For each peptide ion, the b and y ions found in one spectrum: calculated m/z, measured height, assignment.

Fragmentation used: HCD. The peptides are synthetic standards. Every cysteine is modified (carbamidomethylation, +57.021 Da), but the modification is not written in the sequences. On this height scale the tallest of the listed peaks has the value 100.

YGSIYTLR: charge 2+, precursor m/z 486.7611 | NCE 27
175.12 ... 6 = y1
221.09 ... 39 = b2
276.66 ... 2 = y4++
288.20 ... 4 = y2
308.12 ... 25 = b3
389.25 ... 21 = y3
421.21 ... 2 = b4
552.31 ... 100 = y4
665.40 ... 27 = y5
752.43 ... 51 = y6
809.45 ... 67 = y7

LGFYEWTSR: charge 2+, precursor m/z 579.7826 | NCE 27
171.11 ... 24 = b2
175.12 ... 4 = y1
262.15 ... 12 = y2
318.18 ... 40 = b3
363.20 ... 26 = y3
421.20 ... 8 = y6++
481.24 ... 4 = b4
494.73 ... 25 = y7++
523.24 ... 1 = y8++
549.28 ... 75 = y4
610.29 ... 5 = b5
678.32 ... 100 = y5
796.37 ... 2 = b6
841.38 ... 99 = y6
988.45 ... 28 = y7
1045.47 ... 62 = y8

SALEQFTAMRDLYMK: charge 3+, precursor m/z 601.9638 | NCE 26
147.11 ... 9 = y1
159.08 ... 27 = b2
272.16 ... 13 = b3
278.15 ... 5 = y2
401.20 ... 4 = b4
441.22 ... 2 = y3
514.26 ... 7 = y8++
554.30 ... 5 = y4
564.78 ... 11 = y9++
638.31 ... 29 = y10++
702.34 ... 60 = y11++
766.87 ... 96 = y12++
823.41 ... 100 = y13++
858.93 ... 5 = y14++
1128.55 ... 2 = y9

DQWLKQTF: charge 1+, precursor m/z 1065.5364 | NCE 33
166.09 ... 4 = y1
244.09 ... 100 = b2
267.13 ... 1 = y2
395.19 ... 4 = y3
430.17 ... 75 = b3
523.29 ... 24 = y4
543.26 ... 17 = b4
636.37 ... 5 = y5
799.41 ... 17 = b6
822.45 ... 2 = y6
900.46 ... 4 = b7

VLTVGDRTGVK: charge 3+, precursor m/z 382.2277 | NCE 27
147.11 ... 13 = y1
213.16 ... 16 = b2
246.18 ... 1 = y2
280.68 ... 1 = y5++
314.21 ... 1 = b3
366.70 ... 13 = y7++
404.25 ... 1 = y4
416.24 ... 27 = y8++
466.76 ... 100 = y9++
523.30 ... 32 = y10++
560.35 ... 5 = y5
675.38 ... 2 = y6
732.40 ... 57 = y7
831.47 ... 11 = y8
899.49 ... 2 = b9
932.52 ... 3 = y9

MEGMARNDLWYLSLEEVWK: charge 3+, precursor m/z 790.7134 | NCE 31
147.11 ... 10 = y1
261.09 ... 16 = b2
318.11 ... 8 = b3
333.19 ... 45 = y2
432.26 ... 14 = y3
453.18 ... 11 = b8++
509.73 ... 3 = b9++
561.30 ... 16 = y4
602.77 ... 23 = b10++
676.29 ... 2 = b6
684.30 ... 22 = b11++
690.35 ... 26 = y5
803.43 ... 30 = y6
890.46 ... 100 = y7
905.36 ... 44 = b8
1003.55 ... 59 = y8
1018.44 ... 72 = b9
1055.52 ... 17 = y17++
1120.05 ... 8 = y18++
1166.61 ... 33 = y9
1204.52 ... 44 = b10
1352.69 ... 7 = y10
1367.59 ... 13 = b11

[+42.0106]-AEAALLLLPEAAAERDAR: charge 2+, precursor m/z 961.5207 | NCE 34
175.12 ... 11 = y1
243.10 ... 12 = b2
246.16 ... 57 = y2
314.13 ... 50 = b3
361.18 ... 7 = y3
385.17 ... 100 = b4
498.26 ... 83 = b5
517.28 ... 7 = y4
543.27 ... 14 = y10++
599.81 ... 6 = y11++
611.34 ... 46 = b6
656.35 ... 3 = y12++
712.90 ... 4 = y13++
717.36 ... 1 = y6
724.42 ... 10 = b7
769.44 ... 4 = y14++
788.40 ... 1 = y7
804.96 ... 2 = y15++
837.51 ... 1 = b8
859.44 ... 6 = y8
1085.53 ... 27 = y10
1198.62 ... 10 = y11
1311.70 ... 8 = y12
1424.79 ... 4 = y13
1537.87 ... 1 = y14
1676.89 ... 8 = b16